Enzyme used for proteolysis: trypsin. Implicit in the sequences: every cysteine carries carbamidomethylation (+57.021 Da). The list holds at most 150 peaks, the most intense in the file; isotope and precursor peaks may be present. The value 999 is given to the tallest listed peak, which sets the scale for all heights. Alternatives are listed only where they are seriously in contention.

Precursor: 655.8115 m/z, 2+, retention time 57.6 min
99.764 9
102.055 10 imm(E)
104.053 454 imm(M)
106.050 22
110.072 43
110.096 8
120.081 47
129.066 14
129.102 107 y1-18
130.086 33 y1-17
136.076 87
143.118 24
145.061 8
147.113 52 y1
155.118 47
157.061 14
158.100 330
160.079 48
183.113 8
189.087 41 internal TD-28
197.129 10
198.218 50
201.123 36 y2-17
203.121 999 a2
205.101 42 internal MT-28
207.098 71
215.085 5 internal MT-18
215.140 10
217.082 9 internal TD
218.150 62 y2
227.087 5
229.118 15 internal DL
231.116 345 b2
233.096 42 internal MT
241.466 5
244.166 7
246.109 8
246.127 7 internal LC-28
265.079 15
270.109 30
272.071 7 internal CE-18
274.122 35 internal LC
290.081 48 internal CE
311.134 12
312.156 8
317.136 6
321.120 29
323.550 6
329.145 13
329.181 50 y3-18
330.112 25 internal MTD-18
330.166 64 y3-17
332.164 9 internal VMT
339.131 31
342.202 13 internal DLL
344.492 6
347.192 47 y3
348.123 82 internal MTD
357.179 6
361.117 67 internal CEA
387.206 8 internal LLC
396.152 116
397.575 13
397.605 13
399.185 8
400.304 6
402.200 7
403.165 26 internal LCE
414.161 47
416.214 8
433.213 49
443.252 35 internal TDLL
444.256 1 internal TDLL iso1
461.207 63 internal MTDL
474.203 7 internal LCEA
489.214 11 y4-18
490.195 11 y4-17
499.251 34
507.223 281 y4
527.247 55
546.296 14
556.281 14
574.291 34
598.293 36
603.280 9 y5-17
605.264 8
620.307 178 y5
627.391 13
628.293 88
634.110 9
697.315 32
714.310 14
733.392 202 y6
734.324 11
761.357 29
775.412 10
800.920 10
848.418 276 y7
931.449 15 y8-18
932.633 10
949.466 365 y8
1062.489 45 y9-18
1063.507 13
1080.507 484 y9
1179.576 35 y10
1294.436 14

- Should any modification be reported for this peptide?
  Modifications to report: none.

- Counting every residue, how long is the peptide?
  A total of 11 residues.

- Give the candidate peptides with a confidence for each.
  MVMTDLLCEAK, 99%

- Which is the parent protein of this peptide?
  PwLAP aminopeptidase (M17 family) (A0A5K4F847), residues 403 to 413 (not unique: other genes encoding it, 2).